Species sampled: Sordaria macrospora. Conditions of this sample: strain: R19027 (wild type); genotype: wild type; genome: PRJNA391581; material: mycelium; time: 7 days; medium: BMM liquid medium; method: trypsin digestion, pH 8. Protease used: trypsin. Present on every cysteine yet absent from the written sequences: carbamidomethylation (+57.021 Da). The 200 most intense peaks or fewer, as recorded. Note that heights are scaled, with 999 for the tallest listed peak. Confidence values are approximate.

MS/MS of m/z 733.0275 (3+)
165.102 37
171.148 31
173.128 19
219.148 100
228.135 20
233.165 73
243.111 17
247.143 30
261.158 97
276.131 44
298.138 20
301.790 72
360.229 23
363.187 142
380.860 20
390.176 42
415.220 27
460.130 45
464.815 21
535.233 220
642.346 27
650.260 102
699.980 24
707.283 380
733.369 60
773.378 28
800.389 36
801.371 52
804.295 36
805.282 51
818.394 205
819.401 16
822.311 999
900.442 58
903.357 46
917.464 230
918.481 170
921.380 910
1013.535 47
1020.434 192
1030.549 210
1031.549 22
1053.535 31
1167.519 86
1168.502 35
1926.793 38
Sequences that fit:
1. FQNIDSLVLFVVN(deam)GDGDSEK: 99%
Modified residues: deamidation on N13; Elemental formula: C97H149N23O35; Precursor error: +0.9 ppm; Matched intensity: 87%; Organism: Sordaria macrospora; Measured neutral mass: 2196.061 Da; Order taken from the database: F1-Q2, I4-L7, G16-D17, S18-K20
Peaks accounted for:
363.187 y3
535.233 y5
650.260 y6
707.283 y7
822.311 y8
921.380 y9
1020.434 y10
1167.519 y11
276.131 b2
390.176 b3
818.394 b7
917.464 b8
1030.549 b9
804.295 y8-18
805.282 y8-17
903.357 y9-18
800.389 b7-18
801.371 b7-17
900.442 b8-17
1013.535 b9-17
219.148 internal-FV-28
228.135 internal-NI
233.165 internal-LF-28
247.143 internal-FV
261.158 internal-LF
360.229 internal-VLF
415.220 internal-DSLV
819.401 b7+i
1031.549 b9+i